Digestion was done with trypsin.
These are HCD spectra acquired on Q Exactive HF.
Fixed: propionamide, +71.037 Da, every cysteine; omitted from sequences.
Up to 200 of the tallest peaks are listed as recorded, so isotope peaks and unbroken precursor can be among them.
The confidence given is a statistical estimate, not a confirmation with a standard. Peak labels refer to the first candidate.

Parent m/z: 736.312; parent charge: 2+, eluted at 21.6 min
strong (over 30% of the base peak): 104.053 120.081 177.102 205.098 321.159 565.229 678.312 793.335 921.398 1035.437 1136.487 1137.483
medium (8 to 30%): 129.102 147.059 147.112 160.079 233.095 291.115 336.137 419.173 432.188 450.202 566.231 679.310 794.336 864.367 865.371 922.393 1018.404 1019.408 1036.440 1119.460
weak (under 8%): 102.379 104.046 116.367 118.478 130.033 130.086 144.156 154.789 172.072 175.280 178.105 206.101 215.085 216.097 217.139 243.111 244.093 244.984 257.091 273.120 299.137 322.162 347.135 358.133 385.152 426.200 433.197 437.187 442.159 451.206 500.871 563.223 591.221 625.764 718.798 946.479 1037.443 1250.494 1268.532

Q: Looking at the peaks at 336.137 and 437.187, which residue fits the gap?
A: Observed difference: 101.050. Matching residue: threonine (T). Residue mass: 101.048.

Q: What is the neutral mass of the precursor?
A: Multiplying (m/z − 1.00728) by 2 gives a neutral mass of 1470.609 Da.

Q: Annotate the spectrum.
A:
104.053,immonium M
120.081,immonium F
129.102,y1-H2O
130.086,y1-NH3
147.112,y1
172.072,internal-NG
177.102,a2
178.105,a2+i
205.098,b2
206.101,b2+i
215.085,internal-MT-H2O
216.097,internal-TN
233.095,internal-MT
243.111,internal-NGA
244.093,internal-GAD
273.120,internal-TNG
321.159,y2
322.162,y2+i
336.137,b3
358.133,internal-NGAD
419.173,b4-H2O
432.188,y3-H2O
437.187,b4
450.202,y3
451.206,y3+i
565.229,y4
566.231,y4+i
591.221,b6-NH3
678.312,y5
679.310,y5+i
793.335,y6
794.336,y6+i
921.398,y8
922.393,y8+i
1035.437,y9
1036.440,y9+i
1037.443,y9+2i
1119.460,y10-NH3
1136.487,y10
1137.483,y10+i
1250.494,y11-NH3

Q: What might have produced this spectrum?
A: GFMTNGADIDECK
Assignment confidence: very high, 99%

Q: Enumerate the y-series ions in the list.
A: y1, y2, y3, y4, y5, y6, y8, y9 and y10.